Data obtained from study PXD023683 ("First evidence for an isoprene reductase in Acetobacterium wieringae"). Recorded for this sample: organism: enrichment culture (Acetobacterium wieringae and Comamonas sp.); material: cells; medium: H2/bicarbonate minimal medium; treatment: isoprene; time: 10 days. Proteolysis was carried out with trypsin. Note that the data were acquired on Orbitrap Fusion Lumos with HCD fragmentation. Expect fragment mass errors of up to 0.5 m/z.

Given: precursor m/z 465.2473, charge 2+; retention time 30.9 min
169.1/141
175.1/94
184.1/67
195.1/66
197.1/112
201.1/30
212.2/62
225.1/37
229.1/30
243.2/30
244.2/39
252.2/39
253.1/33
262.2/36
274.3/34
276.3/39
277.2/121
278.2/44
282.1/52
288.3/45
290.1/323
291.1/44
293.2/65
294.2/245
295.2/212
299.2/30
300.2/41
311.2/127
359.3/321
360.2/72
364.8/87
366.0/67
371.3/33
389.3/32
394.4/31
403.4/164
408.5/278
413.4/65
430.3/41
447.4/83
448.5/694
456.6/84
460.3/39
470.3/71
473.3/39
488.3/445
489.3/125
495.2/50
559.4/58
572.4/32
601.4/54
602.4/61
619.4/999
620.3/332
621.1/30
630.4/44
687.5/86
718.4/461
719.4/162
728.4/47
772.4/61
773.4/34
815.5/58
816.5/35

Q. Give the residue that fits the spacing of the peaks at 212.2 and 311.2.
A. The observed gap, 99.0, agrees with the residue mass of valine (V), 99.1.

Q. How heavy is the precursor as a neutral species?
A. The calculation (m/z − 1.00728) × 2 returns 928.480 Da.

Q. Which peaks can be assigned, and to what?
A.
175.1	y(1) +R
288.3	y(2) +L
359.3	y(3) +A
488.3	y(4) +E
619.4	y(5) +M
718.4	y(6) +V
815.5	y(7) +P
408.5	y(7)²⁺
212.2	b(2) +NP
311.2	b(3) +V
470.3	y(4)-H2O
601.4	y(5)-H2O
602.4	y(5)-NH3
195.1	b(2)-NH3
293.2	b(3)-H2O
294.2	b(3)-NH3
184.1	a(2)
456.6	precursor-H2O²⁺
360.2	y(3) iso1
489.3	y(4) iso1
620.3	y(5) iso1
719.4	y(6) iso1
816.5	y(7) iso1

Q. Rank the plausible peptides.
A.
1. NPVMEALR (confidence 0.99)

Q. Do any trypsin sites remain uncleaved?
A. No missed cleavages.

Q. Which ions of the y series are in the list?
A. y1, y2, y3, y4, y5, y6 and y7.

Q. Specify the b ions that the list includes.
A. b2 and b3.